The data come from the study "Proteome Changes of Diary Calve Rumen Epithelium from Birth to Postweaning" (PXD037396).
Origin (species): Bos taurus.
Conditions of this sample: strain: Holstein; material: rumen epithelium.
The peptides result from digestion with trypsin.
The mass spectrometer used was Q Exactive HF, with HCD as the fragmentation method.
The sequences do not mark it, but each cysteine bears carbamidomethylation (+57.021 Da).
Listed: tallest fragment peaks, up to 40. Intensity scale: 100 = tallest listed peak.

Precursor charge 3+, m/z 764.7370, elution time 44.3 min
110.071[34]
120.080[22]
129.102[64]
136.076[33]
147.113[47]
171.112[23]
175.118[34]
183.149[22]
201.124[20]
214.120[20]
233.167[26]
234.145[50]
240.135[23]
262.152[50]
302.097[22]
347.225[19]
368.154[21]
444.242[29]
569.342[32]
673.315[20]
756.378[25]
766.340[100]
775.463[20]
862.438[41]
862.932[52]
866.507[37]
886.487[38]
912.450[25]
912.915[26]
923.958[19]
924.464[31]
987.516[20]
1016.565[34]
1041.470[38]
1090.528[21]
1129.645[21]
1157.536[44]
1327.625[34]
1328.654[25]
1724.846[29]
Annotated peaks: y1 +K at 147.113 | y2 +S at 234.145 | y3 +L at 347.225 | y11 at 1157.536 | y13 +AV at 1327.625 | y17(2+) at 862.438 | b5 at 569.342 | b8 +PTV at 866.507 | b18(2+) at 923.958 | y1-18 at 129.102 | b2-17 at 240.135 | b2-18(2+) at 120.080 | b18(2+)+i at 924.464
Putative peptide: KQNVVPTVVAVGSDVDTDVLSK with a sodium ion in place of a proton (+21.982 Da) (unlocalised)
Reliability: 40%
Could also be: -
Measured neutral mass: 2291.189 Da